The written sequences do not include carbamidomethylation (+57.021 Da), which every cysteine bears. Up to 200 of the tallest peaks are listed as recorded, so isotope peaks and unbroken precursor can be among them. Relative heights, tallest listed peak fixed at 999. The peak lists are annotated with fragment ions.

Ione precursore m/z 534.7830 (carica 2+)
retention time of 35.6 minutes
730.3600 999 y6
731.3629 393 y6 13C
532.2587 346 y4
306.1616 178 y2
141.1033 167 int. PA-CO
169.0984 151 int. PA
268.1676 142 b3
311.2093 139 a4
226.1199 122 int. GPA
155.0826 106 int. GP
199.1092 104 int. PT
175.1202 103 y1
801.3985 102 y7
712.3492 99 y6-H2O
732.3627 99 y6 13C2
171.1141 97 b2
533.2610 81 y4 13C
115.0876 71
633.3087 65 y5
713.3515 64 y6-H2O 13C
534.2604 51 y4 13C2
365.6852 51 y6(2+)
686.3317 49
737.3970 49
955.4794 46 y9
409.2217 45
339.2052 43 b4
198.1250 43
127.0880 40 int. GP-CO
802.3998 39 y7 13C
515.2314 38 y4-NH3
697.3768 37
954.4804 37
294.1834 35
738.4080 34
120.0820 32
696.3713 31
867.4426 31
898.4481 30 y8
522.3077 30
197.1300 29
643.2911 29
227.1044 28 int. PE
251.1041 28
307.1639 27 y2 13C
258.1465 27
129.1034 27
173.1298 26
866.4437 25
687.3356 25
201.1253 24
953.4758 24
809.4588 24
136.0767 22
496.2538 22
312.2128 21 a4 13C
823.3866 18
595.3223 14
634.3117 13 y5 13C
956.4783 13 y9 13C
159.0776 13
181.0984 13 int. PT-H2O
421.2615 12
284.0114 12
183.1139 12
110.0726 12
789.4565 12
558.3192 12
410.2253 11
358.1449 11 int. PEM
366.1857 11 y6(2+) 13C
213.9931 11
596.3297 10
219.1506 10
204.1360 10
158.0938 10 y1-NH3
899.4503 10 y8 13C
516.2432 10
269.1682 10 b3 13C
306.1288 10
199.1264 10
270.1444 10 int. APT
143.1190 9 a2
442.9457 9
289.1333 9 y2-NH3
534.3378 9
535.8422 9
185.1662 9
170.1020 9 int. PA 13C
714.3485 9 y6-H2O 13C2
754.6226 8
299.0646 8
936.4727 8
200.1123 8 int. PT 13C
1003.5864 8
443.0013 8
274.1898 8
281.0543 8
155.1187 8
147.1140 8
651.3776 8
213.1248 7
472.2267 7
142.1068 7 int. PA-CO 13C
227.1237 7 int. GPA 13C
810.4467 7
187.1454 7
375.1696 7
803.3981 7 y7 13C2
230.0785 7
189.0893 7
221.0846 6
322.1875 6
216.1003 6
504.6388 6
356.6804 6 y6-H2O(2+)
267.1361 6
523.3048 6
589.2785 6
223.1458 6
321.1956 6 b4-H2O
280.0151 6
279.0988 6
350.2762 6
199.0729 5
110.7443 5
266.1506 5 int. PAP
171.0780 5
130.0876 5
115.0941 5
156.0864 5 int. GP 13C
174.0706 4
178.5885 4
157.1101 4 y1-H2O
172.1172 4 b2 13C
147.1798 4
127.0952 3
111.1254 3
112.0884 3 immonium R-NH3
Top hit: LGPAPTPEMR
ID confidence: almost certain, 99%
Next best: n/a
PTMs: none
Chemical formula: C46H77N13O14S
Theoretical neutral mass: 1067.5434 Da
From protein: Insulin-like 3 (INSL3, P51460)
Organism: Homo sapiens
Measured neutral mass: 1067.551 Da

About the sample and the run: Sample from Homo sapiens. For these spectra the fragmentation method was HCD.